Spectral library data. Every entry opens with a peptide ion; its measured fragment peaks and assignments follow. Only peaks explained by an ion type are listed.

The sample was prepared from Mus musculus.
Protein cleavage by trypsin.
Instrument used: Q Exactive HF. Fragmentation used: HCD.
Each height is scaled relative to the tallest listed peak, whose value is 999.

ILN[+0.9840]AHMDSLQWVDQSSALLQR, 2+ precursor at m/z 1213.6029
175.118 862 y1
199.180 256 a2
303.175 279 y2
324.129 356 int. N[+0.9840]AH
455.168 254 int. N[+0.9840]AHM
522.299 156 a5
550.296 375 b5
681.333 309 b6
687.411 154 y6
774.444 304 y7
796.360 308 b7
902.509 950 y8
1007.494 452 y17^2
1017.529 912 y9
1100.519 265 y19^2
1116.594 648 y10
1124.532 331 b10
1302.680 999 y11
1310.610 246 b11
1413.704 263 y12-NH3
1430.751 519 y12
1543.798 241 y13
1630.850 504 y14
1745.860 638 y15
Match confidence: 0.95